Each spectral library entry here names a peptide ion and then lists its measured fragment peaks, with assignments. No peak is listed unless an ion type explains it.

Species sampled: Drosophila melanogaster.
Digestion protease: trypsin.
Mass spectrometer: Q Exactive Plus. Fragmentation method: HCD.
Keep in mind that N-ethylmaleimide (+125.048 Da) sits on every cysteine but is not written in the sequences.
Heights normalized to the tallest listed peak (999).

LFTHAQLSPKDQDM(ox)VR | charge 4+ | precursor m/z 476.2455
175.119:256 [y1] / 233.165:690 [a2] / 261.160:142 [b2] / 421.223:140 [y3] / 470.746:167 [y8-CH4SO(2+)] / 502.745:518 [y8(2+)] / 514.257:850 [y13(3+)] / 546.261:277 [y9(2+)] /
547.939:920 [y14(3+)] / 596.962:999 [y15(3+)] / 664.307:160 [y5] / 666.833:138 [y11(2+)] / 670.352:265 [y12-CH4SO(2+)] / 698.362:149 [b6] / 702.351:653 [y12(2+)] / 715.337:185 [y6-CH4SO] /
770.880:254 [y13(2+)] / 779.335:391 [y6] / 1004.482:163 [y8]
Confidence in the match: high, 99%

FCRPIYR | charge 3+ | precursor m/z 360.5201
86.097:300 [imm. L/I] / 112.087:22 [imm. R-NH3] / 120.081:999 [imm. F] / 136.076:55 [imm. Y] / 158.093:21 [y1-NH3] / 175.119:116 [y1] / 274.663:17 [y4(2+)] / 321.156:15 [y2-NH3] /
338.182:47 [y2] / 348.138:20 [a2] / 352.714:116 [y5(2+)] / 385.166:21 [internal-CR] / 458.230:21 [y6-NH3(2+)] / 466.743:844 [y6(2+)] / 548.320:78 [y4] / 595.303:15 [internal-CRPI]
Confidence in the match: high, 98%